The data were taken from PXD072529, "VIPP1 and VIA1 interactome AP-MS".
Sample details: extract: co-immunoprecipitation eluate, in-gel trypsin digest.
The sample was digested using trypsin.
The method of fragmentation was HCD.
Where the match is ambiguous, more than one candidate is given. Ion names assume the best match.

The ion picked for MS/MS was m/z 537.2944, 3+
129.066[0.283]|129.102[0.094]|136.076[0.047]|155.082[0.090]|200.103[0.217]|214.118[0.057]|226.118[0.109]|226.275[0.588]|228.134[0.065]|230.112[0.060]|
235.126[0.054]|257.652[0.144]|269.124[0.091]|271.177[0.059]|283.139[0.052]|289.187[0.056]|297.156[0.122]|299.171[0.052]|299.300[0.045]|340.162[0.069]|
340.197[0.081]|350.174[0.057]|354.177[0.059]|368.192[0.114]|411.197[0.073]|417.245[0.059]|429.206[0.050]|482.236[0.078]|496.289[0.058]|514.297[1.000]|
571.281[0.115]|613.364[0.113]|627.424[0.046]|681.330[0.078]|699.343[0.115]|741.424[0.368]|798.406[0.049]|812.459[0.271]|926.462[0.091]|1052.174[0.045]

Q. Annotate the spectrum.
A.
289.19: y3
417.25: y5
514.30: y6
257.65: y6 2+
613.36: y7
741.42: y9
812.46: y10
129.07: b2
200.10: b3
429.21: b6
571.28: b8
699.34: b10
798.41: b11
926.46: b13
129.10: y1-H2O
271.18: y3-H2O
269.12: b4-H2O
340.16: b5-H2O
411.20: b6-H2O
482.24: b7-H2O
681.33: b10-H2O
155.08: int PG
214.12: int AAA
226.12: int PGA
228.13: int AGV
230.11: int AAS
297.16: int PGAA
299.17: int AAGV
368.19: int PGAAA

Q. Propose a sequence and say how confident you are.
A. {"GAASAAAAAGVAGAVPGAAAK": "confident, 99%"}

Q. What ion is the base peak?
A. The signal at m/z 514.297 corresponds to y6, namely the last 6 residues (PGAAAK), charge 1+.